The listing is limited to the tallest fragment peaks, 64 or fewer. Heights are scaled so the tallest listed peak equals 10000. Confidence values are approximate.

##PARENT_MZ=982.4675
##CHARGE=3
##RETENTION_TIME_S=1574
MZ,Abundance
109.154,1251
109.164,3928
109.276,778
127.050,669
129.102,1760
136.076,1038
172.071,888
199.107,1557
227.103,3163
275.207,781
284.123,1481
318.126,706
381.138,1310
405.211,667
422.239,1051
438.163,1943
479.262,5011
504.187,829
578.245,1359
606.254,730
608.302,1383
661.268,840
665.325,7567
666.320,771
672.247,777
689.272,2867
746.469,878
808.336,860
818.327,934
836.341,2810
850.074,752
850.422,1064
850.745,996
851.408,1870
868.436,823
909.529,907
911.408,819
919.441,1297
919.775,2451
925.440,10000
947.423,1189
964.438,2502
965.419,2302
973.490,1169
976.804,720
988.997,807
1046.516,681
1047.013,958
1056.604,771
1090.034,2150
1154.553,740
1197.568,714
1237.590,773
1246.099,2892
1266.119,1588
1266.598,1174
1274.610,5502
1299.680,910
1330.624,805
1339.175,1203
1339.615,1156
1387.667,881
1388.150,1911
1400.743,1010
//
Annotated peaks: 275.207 [y2 +KK], 746.469 [y6], 909.529 [y7 +Y], 1056.604 [y8 +F], 1299.680 [y10 +NE], 1400.743 [y11 +T], 988.997 [y16++], 1046.516 [y17++ +D], 1090.034 [y18++ +S], 1197.568 [y20++ +SQ], 1246.099 [y21++ +P], 1274.610 [y22++ +G], 1387.667 [y24++ +PE], 925.440 [y24+++], 172.071 [b2 +GN], 129.102 [y1-H2O], 1237.590 [y21-NH3++], 1266.119 [y22-NH3++], 1330.624 [y23-NH3++], 381.138 [b4-NH3], 438.163 [b5-NH3], 836.341 [b9-H2O], 976.804 [precursor-NH3+++], 284.123 [internal PEG], 136.076 [imm Y], 1047.013 [y17++ M+1]
ID: GNPEGPSQSDIENGYTNEFYTKEIKK [0.99]
PTMs: none
Molecular formula: C128H193N33O47
Calculated monoisotopic mass: 2944.3727 Da
Explained intensity: 42%
Bonds covered: 13 of 25
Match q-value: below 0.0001
Protein: Cytochrome c class I (Celly_1856, F0RCI2)
Precursor neutral mass: 2944.381 Da

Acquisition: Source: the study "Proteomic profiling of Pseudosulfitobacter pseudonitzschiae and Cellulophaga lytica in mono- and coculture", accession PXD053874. The study's record names Cellulophaga lytica and Pseudosulfitobacter pseudonitzschiae. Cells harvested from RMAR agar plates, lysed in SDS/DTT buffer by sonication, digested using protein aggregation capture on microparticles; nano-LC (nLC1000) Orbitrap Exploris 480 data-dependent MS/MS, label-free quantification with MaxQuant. Sample details: material: cells from agar colonies; medium: RMAR agar (1.2% agar). Enzymatic digestion was performed using trypsin. Setup: Orbitrap Exploris 480, HCD.